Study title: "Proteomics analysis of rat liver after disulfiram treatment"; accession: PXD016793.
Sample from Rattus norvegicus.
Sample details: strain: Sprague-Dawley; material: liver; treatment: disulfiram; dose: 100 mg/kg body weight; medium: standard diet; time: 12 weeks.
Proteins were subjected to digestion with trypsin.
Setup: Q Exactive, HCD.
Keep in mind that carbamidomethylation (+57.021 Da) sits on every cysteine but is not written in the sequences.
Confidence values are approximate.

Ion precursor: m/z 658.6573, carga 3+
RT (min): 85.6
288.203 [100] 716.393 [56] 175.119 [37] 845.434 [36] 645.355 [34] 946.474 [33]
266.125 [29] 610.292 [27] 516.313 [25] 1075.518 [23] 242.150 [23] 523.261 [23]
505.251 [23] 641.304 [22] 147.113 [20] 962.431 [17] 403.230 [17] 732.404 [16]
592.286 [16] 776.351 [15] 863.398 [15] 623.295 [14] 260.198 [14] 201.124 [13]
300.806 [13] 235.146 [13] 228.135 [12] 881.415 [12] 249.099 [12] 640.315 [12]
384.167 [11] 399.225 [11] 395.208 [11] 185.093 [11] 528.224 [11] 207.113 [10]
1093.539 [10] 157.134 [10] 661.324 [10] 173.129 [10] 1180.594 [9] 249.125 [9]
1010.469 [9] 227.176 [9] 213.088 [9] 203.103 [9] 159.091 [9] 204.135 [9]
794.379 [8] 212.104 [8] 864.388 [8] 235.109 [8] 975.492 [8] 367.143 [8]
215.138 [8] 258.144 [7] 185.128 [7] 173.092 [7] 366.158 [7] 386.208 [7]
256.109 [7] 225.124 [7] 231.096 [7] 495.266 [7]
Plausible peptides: {"GSIHSQPSSFTEAEIDIR": "98%"}
Modifications: none
Formula: C84H132N24O31
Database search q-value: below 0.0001
Organism: Rattus norvegicus
Neutral mass: 1972.950 Da
Explained peaks: 173.129 internal SI-CO, 175.119 y1, 185.093 internal PS, 201.124 internal SI, 203.103 internal TE-CO, 207.113 internal SF-CO, 213.088 internal TE-H2O, 231.096 internal TE, 235.109 internal SF, 249.125 internal FT, 258.144 b3, 288.203 y2, 386.208 y3-NH3, 395.208 b4, 403.230 y3, 516.313 y4, 592.286 b6-H2O, 610.292 b6, 645.355 y5, 716.393 y6, 794.379 b8, 845.434 y7, 863.398 b9-H2O, 864.388 b9-NH3, 881.415 b9, 946.474 y8, 1010.469 b10-H2O, 1093.539 y9, 1180.594 y10
Likely also present: LQIWDTAGQER [z=2] - 242.150 b2, 661.324 y6, 776.351 y7, 962.431 y8, 1075.518 y9